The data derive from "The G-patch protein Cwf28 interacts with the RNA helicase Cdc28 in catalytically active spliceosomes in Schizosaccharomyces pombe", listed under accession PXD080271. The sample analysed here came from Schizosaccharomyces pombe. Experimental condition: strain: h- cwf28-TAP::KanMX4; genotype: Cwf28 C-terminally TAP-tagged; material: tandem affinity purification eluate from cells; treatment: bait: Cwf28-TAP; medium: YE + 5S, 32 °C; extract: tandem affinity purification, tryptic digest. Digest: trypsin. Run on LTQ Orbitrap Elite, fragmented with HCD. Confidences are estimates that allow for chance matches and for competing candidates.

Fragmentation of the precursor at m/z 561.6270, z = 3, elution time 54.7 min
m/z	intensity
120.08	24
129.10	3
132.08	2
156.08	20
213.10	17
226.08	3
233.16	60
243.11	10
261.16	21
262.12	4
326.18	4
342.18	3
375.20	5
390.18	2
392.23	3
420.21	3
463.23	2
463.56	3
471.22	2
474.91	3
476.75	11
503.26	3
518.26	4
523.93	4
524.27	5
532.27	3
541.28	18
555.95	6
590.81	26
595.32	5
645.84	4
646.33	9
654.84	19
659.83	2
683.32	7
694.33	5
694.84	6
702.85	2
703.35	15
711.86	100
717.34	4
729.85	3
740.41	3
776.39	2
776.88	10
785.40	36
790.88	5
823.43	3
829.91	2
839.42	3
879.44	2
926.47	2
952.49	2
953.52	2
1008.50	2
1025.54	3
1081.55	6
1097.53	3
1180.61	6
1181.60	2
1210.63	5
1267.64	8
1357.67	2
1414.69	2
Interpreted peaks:
* 156.08 = y(1)
* 213.10 = y(2)
* 326.18 = y(3)
* 683.32 = y(6)
* 839.42 = y(7)
* 420.21 = y(7)++
* 952.49 = y(8)
* 476.75 = y(8)++
* 1081.55 = y(9)
* 541.28 = y(9)++
* 1180.61 = y(10)
* 590.81 = y(10)++
* 654.84 = y(11)++
* 711.86 = y(12)++
* 474.91 = y(12)+++
* 785.40 = y(13)++
* 523.93 = y(13)+++
* 261.16 = b(2)
* 375.20 = b(3)
* 503.26 = b(4)
* 532.27 = y(9)-H2O++
* 645.84 = y(11)-H2O++
* 646.33 = y(11)-NH3++
* 702.85 = y(12)-H2O++
* 703.35 = y(12)-NH3++
* 776.39 = y(13)-H2O++
* 776.88 = y(13)-NH3++
* 233.16 = a(2)
* 555.95 = p-NH3+++
* 243.11 = int NQ
* 262.12 = int FN
* 342.18 = int NQV
* 390.18 = int FNQ
* 471.22 = int NQVE
* 120.08 = immonium F
* 524.27 = y(13)+++ M+1
Putative peptide: LFNQVEIRPEMIGH, 0.99
Mods: none; Monoisotopic mass: 1681.8610 Da; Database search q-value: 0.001; Order not fixed by the main ion series: P9-M11